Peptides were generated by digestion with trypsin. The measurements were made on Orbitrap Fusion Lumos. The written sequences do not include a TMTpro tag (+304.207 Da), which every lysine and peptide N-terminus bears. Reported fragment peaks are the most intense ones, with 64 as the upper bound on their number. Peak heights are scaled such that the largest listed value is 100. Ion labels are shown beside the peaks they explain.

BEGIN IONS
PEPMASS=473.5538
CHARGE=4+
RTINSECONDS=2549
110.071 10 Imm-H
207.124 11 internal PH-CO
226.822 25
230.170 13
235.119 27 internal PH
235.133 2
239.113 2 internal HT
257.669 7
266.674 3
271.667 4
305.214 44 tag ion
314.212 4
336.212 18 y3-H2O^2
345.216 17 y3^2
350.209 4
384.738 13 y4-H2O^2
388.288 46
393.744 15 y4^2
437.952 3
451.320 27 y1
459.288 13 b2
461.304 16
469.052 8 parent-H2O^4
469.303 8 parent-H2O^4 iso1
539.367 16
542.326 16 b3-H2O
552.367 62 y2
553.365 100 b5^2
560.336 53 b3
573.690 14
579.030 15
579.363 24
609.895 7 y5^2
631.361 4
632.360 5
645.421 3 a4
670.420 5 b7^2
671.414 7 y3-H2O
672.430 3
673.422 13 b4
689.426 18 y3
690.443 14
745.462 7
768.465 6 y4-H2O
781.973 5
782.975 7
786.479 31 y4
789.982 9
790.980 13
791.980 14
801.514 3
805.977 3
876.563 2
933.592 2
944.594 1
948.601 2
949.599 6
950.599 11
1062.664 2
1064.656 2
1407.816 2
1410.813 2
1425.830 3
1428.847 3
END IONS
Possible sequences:
  PGTIKPHTK (very high, 99%)
Chemical formula: C68[13C]21H150N16[15N]6O21
Precursor error: -0.6 ppm
Matched intensity: 63%
Precursor neutral mass: 1890.186 Da